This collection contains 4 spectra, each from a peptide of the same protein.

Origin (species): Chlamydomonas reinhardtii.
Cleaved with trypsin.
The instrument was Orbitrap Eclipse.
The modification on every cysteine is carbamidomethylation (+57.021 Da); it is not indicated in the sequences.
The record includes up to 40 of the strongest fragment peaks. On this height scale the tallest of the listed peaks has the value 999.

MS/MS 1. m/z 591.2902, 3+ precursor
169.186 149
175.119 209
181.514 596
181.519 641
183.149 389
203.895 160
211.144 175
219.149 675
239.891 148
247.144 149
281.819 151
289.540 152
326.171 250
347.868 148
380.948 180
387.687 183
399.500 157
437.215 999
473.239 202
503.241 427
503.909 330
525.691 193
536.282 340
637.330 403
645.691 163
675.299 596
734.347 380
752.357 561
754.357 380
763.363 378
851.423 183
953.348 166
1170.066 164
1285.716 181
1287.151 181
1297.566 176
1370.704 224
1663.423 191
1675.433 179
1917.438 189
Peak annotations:
| m/z | ion |
|---|---|
| 175.119 | y1 +R |
| 437.215 | y3 +FD |
| 536.282 | y4 +V |
| 637.330 | y5 +T |
| 752.357 | y6 +D |
| 851.423 | y7 +V |
| 763.363 | y13^2 |
| 247.144 | b2 +FV |
| 734.347 | y6-18 |
| 1297.566 | y11-18 |
| 754.357 | y13-18^2 |
| 219.149 | a2 |
| 183.149 | internal-PI-28 |
| 211.144 | internal-PI |
| 326.171 | internal-PID |
| 473.239 | internal-PIDF |
| 675.299 | internal-PIDFSD |
Best candidate: FVPIDFSDVDTVFDR (confidence 0.99)

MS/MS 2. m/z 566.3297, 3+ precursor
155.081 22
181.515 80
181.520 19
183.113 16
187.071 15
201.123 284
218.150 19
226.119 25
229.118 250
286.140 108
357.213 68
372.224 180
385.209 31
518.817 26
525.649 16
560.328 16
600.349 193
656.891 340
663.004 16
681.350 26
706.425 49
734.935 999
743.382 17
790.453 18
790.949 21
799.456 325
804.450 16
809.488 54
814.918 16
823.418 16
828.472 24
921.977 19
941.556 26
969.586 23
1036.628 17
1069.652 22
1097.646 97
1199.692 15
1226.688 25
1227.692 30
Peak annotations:
| m/z | ion |
|---|---|
| 218.150 | y2 +AK |
| 372.224 | y4 +PG |
| 809.488 | y8 |
| 1036.628 | y10 +AR |
| 518.817 | y10^2 |
| 1199.692 | y11 +Y |
| 600.349 | y11^2 |
| 656.891 | y12^2 +L |
| 706.425 | y13^2 +V |
| 734.935 | y14^2 +G |
| 799.456 | y15^2 +E |
| 229.118 | b2 +VE |
| 286.140 | b3 +G |
| 385.209 | b4 +V |
| 790.453 | y15-18^2 |
| 790.949 | y15-17^2 |
| 201.123 | a2 |
| 357.213 | a4 |
| 560.328 | parent-18^3 |
| 155.081 | internal-PG |
| 187.071 | internal-EG |
| 226.119 | internal-QP |
Best candidate: VEGVLYARPLVQPGAK (confidence 0.99)

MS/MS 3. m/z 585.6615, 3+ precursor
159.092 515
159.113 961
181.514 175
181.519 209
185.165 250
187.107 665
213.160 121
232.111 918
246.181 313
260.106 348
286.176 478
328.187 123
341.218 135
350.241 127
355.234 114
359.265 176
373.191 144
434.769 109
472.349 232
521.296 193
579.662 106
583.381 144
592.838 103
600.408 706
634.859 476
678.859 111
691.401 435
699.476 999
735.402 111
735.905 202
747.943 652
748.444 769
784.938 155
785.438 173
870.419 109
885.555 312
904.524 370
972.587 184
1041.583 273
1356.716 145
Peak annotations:
| m/z | ion |
|---|---|
| 246.181 | y2 +VK |
| 359.265 | y3 +L |
| 472.349 | y4 +L |
| 600.408 | y5 +Q |
| 699.476 | y6 +V |
| 350.241 | y6^2 |
| 885.555 | y7 +W |
| 972.587 | y8 +S |
| 592.838 | y10^2 +PD |
| 1356.716 | y12 +DG |
| 678.859 | y12^2 |
| 735.402 | y13^2 +L |
| 784.938 | y14^2 +V |
| 187.107 | b2 +SV |
| 286.176 | b3 +V |
| 870.419 | b9 |
| 583.381 | y5-17 |
| 434.769 | y7-17^2 |
| 159.113 | a2 |
| 579.662 | parent-18^3 |
| 185.165 | internal-VL-28 |
| 213.160 | internal-VL |
| 328.187 | internal-VLD |
| 341.218 | internal-VQL |
| 355.234 | internal-QLL |
| 159.092 | immonium W |
| 785.438 | y14^2 isotope |
Best candidate: SVVLDGPDSWVQLLVK (confidence 0.99)

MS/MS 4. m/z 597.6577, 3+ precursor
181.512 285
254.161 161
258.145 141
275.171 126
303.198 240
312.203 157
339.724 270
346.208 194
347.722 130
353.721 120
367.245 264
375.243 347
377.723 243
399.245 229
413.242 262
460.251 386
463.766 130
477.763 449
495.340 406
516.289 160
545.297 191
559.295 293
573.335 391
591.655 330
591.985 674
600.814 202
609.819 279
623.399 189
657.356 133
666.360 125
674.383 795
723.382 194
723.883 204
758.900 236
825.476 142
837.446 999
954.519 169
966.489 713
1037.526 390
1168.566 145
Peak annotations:
| m/z | ion |
|---|---|
| 275.171 | y2 +QK |
| 346.208 | y3 +A |
| 460.251 | y4 +N |
| 573.335 | y5 +I |
| 674.383 | y6 +T |
| 837.446 | y7 +Y |
| 966.489 | y8 +E |
| 1037.526 | y9 +A |
| 1168.566 | y10 +M |
| 254.161 | b2 +RP |
| 367.245 | b3 +L |
| 495.340 | b4 +K |
| 623.399 | b5 +Q |
| 312.203 | b5^2 |
| 377.723 | b6^2 +M |
| 825.476 | b7 +A |
| 413.242 | b7^2 |
| 954.519 | b8 +E |
| 477.763 | b8^2 |
| 559.295 | b9^2 +Y |
| 609.819 | b10^2 +T |
| 666.360 | b11^2 +I |
| 723.382 | b12^2 +N |
| 758.900 | b13^2 +A |
| 258.145 | y2-17 |
| 657.356 | y6-17 |
| 303.198 | b5-18^2 |
| 600.814 | b10-18^2 |
| 591.655 | parent-18^3 |
| 591.985 | parent-17^3 |
| 723.883 | b12^2 isotope |
Best candidate: RPLKQMAEYTINAQK (confidence 0.99)

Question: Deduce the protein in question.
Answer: ATP-grasp domain-containing protein (CHLRE_13g582800v5, A0A2K3D0I5).

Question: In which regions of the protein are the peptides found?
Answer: SVVLDGPDSWVQLLVK (213-228), FVPIDFSDVDTVFDR (235-249), RPLKQMAEYTINAQK (535-549), VEGVLYARPLVQPGAK (565-580).

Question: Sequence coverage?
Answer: They account for 62 of the protein's 625 residues (10%).